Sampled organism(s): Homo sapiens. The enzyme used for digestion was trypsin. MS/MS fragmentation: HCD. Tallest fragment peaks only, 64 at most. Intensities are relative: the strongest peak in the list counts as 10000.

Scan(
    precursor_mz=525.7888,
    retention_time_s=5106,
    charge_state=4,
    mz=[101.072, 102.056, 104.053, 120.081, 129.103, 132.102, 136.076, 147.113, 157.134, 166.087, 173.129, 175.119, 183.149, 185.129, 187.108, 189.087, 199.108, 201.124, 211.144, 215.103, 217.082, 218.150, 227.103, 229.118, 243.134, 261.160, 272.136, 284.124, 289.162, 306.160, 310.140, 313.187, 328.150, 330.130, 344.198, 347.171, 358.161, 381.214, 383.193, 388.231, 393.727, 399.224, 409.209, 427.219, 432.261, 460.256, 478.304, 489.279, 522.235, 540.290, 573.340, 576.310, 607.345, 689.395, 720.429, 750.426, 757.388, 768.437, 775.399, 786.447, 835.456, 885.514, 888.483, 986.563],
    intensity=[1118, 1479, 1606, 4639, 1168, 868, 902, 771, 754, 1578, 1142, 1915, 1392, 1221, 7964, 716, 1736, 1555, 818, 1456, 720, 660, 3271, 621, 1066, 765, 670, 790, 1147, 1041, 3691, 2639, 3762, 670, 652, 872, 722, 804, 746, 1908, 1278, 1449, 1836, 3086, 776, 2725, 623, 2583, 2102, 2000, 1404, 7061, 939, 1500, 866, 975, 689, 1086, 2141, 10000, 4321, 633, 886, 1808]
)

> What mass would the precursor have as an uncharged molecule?
The calculation (m/z − 1.00728) × 4 returns 2099.126 Da.

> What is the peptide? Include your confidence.
IAQFLSDIPETVPLSTVNR (firm, 99%)

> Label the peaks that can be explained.
786.447 y7; 576.310 y5; 120.081 F immonium; 328.150 int PET; 310.140 int PET-H2O; 227.103 int PE; 427.219 int PETV; 460.256 b4; 313.187 b3; 489.279 y4; 775.399 b7; 175.119 y1; 388.231 y3; 986.563 y9; 199.108 int PE-CO; 201.124 int LS; 689.395 y6; 102.056 E immonium; 399.224 int PLST; 573.340 b5; 183.149 int IP-CO; 393.727 y7++; 185.129 b2; 289.162 y2; 173.129 int LS-CO; 101.072 Q immonium; 768.437 y7-H2O; 888.483 b8; 347.171 int AQF; 211.144 int IP; 432.261 a4; 261.160 int FL; 157.134 a2; 189.087 int ST; 757.388 b7-H2O; 272.136 y2-NH3; 885.514 y8; 229.118 int DI